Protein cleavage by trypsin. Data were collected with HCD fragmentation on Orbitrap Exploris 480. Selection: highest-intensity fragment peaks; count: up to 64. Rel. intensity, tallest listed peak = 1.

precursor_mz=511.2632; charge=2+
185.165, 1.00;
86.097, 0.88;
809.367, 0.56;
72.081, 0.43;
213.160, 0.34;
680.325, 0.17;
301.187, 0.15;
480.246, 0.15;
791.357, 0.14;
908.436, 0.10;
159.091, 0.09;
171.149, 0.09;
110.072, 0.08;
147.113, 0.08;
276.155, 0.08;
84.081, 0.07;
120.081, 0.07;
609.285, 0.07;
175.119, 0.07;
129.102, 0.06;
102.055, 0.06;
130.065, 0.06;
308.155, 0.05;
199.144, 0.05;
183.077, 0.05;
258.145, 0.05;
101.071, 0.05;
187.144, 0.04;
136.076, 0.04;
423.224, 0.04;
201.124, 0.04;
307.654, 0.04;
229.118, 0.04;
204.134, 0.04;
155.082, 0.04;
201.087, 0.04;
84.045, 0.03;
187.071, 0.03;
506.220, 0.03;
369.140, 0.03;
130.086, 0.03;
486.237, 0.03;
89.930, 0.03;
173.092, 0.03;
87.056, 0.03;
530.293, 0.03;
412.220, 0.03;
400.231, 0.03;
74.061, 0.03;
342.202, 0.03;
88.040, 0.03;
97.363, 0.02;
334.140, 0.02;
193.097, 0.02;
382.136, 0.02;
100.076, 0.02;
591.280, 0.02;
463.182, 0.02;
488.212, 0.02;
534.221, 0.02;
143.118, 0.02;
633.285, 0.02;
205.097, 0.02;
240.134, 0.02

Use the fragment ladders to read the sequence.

The precursor appears at m/z 511.2632 with charge 2+; its neutral mass is 1020.512 Da.

y ions, from the C-terminus, starting at water plus a proton (19.018):
y1 147.113: +128.095 = K
y2 276.155: +129.042 = E
y3 423.224: +147.069 = F
y4 480.246: +57.022 = G
y5 609.285: +129.039 = E
y6 680.325: +71.040 = A
y7 809.367: +129.042 = E
y8 908.436: +99.069 = V
Intact peptide (MH+) less the final y ion: 113.08 = L/I

The b ions, taken from the N-terminus, build up from a proton (1.007):
b2 213.160: +212.153 = perhaps L/I + V (order unknown)
b3 342.202: +129.042 = E

The matching peptide is LVEAEGFEK; 1020.513 Da is its calculated mass. Caveat: nothing in these steps tells L from I.

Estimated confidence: almost certain, 99%
Assigned peaks:
* 72.081 = immonium V
* 84.045 = immonium E-H2O
* 84.081 = immonium K-NH3
* 86.097 = immonium L/I
* 102.055 = immonium E
* 120.081 = immonium F
* 129.102 = y1-H2O
* 130.086 = y1-NH3
* 147.113 = y1
* 173.092 = internal-EA-CO
* 183.077 = internal-EA-H2O
* 185.165 = a2
* 187.071 = internal-EG
* 201.087 = internal-EA
* 201.124 = internal-VE-CO
* 205.097 = internal-GF
* 213.160 = b2
* 229.118 = internal-VE
* 258.145 = y2-H2O
* 276.155 = y2
* 334.140 = internal-EGF
* 342.202 = b3
* 423.224 = y3
* 463.182 = internal-EGFE
* 480.246 = y4
* 591.280 = y5-H2O
* 609.285 = y5
* 680.325 = y6
* 791.357 = y7-H2O
* 809.367 = y7
* 908.436 = y8